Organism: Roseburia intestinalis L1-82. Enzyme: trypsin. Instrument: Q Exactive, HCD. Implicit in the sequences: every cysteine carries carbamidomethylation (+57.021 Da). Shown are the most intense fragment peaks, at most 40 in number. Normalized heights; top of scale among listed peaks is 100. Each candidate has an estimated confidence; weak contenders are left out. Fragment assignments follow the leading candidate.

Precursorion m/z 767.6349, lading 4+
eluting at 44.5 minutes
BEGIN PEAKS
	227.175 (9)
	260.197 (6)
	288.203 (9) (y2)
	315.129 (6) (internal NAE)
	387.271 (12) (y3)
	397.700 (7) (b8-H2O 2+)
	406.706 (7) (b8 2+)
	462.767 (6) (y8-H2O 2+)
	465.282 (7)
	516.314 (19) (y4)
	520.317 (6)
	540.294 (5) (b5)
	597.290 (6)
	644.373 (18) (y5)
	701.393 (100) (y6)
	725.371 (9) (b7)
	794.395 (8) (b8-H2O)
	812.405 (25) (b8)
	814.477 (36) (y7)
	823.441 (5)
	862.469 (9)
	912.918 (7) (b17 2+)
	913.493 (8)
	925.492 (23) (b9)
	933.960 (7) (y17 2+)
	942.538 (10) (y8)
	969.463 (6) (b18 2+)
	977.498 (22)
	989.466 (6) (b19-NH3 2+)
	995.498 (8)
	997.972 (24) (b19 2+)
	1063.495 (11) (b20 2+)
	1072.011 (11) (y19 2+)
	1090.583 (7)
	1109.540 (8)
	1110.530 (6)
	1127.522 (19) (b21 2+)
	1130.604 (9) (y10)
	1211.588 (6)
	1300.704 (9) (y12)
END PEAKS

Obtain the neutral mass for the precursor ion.
3066.510 Da. Working: subtract the proton mass 1.00728 from the m/z, then multiply by 4.

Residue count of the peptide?
Peptide length = 28 residues.

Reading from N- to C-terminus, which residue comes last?
That is arginine (R).

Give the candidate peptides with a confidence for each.
KGPAWANSLFEDNAEHGLGMQIGQEVLR, 99%

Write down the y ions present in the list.
y2, y3, y4, y5, y6, y7, y8, y10, y12, y17 and y19.